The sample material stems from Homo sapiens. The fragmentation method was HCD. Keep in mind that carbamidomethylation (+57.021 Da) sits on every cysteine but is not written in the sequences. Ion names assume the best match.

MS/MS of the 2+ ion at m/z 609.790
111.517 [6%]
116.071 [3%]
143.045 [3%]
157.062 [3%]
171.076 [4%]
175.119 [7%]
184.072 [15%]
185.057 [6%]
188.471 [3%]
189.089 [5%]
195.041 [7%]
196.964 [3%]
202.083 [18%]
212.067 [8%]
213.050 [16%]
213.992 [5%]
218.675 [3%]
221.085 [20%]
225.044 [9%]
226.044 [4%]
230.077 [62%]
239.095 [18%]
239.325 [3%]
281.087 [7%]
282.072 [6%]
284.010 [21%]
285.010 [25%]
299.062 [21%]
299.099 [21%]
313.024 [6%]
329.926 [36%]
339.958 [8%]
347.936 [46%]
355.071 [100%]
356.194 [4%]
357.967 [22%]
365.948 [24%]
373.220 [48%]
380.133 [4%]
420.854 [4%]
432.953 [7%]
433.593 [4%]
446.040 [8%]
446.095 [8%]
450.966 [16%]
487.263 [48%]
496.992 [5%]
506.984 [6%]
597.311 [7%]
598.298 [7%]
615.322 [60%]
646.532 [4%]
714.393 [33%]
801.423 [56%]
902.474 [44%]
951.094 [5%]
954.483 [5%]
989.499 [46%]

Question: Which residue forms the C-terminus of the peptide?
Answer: Arginine, written R.

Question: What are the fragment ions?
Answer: 175.12 = y1+, 373.22 = y3+, 487.26 = y4+, 615.32 = y5+, 714.39 = y6+, 801.42 = y7+, 902.47 = y8+, 989.50 = y9+, 230.08 = b2+, 356.19 = y3-NH3+, 597.31 = y5-H2O+, 598.30 = y5-NH3+, 212.07 = b2-H2O+, 213.05 = b2-NH3+, 299.10 = b3-H2O+, 202.08 = a2+, 171.08 = int ST-H2O, 189.09 = int ST

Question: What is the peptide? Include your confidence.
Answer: NDSTSVQNPTR
Estimated confidence: 99%

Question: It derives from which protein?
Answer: Deoxynucleoside triphosphate triphosphohydrolase SAMHD1 (SAMHD1, Q9Y3Z3), residues 599 to 609.

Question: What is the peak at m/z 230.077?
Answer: m/z 230.077 corresponds to b2+, i.e. the first 2 residues (ND), charge 1+.